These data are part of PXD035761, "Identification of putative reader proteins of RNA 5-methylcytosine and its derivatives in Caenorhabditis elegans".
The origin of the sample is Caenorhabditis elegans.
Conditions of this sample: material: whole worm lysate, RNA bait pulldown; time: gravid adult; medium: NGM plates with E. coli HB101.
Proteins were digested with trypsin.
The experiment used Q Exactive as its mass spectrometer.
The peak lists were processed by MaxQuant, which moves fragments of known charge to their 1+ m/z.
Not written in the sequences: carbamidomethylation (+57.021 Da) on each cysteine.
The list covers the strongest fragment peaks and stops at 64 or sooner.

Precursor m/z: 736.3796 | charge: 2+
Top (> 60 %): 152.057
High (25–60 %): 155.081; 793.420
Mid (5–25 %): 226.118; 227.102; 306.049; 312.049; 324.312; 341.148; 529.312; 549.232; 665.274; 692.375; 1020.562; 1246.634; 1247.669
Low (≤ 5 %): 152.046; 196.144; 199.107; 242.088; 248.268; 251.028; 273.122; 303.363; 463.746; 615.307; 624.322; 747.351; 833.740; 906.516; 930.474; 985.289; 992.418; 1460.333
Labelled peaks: b2 = 155.08, internal-PE-CO = 199.11, b3 = 226.12, internal-PE = 227.10, internal-PEN = 341.15, y5 = 529.31, b6-NH3 = 549.23, y11-NH3++ = 615.31, y6 = 692.38, y7 = 793.42, y8 = 906.52, y9 = 1020.56, y11 = 1246.63
Candidate: PGAPENITYPAVSR - 99%
Modifications: none; Elemental formula: C65H102N18O21; Precursor error: -1.4 ppm; Species: Caenorhabditis elegans; Measured neutral mass: 1470.745 Da; Order taken from the database: P1-G2, P4-E5, P10-R14